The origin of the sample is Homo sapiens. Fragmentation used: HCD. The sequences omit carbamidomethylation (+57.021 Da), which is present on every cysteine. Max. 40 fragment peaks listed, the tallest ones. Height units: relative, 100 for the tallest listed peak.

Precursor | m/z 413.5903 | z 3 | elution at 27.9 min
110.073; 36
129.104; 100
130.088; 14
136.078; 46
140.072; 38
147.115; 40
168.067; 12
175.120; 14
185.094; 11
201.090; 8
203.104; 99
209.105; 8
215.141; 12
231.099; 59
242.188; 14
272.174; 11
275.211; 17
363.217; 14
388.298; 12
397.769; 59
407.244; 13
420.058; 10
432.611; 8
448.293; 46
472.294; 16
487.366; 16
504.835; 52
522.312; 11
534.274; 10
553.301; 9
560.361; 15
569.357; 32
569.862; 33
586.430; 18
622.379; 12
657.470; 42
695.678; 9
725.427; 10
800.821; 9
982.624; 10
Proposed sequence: TEITHAVVIKK, probability 99%
PTMs: none | Chemical formula: C56H99N15O16 | Calculated mass: 1237.7394 Da | Precursor error: +7.8 ppm | Observed mass: 1237.749 Da | Order not shown by the fragments: none
Explained peaks:
y1: 147.12
y2: 275.21
y3: 388.30
y4: 487.37
y5: 586.43
y6: 657.47
y7 2+: 397.77
y8 2+: 448.29
y9 2+: 504.84
y10 2+: 569.36
b2: 231.10
y1-H2O: 129.10
y1-NH3: 130.09
a2: 203.10
int. HA: 209.11
int. IT: 215.14
int. IK: 242.19
int. HAVV: 407.24
imm. H: 110.07
y10 2+ iso1: 569.86